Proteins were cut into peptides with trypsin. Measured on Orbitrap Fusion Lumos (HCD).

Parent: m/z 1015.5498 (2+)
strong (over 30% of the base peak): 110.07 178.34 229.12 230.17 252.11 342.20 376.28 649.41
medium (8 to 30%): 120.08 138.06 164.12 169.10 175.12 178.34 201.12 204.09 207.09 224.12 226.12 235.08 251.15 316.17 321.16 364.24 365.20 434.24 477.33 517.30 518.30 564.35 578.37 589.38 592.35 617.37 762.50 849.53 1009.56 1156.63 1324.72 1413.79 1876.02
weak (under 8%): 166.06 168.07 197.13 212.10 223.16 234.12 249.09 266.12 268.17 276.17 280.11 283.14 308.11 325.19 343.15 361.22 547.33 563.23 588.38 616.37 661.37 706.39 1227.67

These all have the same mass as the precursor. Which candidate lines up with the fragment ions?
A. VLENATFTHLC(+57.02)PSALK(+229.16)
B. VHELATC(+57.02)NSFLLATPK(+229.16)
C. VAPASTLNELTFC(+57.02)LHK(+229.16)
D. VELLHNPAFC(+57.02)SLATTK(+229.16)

The answer is D, VELLHNPAFC(+57.02)SLATTK(+229.16). b and y ions matched to peaks: 2 for A, 1 for B, 2 for C and 14 for D.

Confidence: very strong, 99%
Labelled peaks: b2 (229.12), imm. H (110.07), whole tag (230.17), b3 (342.20), internal HN (252.11), y1 (376.28), y4 (649.41), y3 (578.37), y2 (477.33), a2 (201.12), internal LH (251.15), y10 (1324.72), a5 (564.35), y7 (1009.56), y6 (849.53), internal PA (169.10), internal LHN (365.20), internal HN-CO (224.12), y8 (1156.63), y5 (762.50), b5 (592.35), imm. F (120.08), internal PAF (316.17), internal LLH (364.24), y9 (1227.67), internal NP (212.10), internal FC(+57.02) (308.11), internal NPA (283.14), internal LH-CO (223.16), internal PAFC(+57.02)S (563.23), b6 (706.39)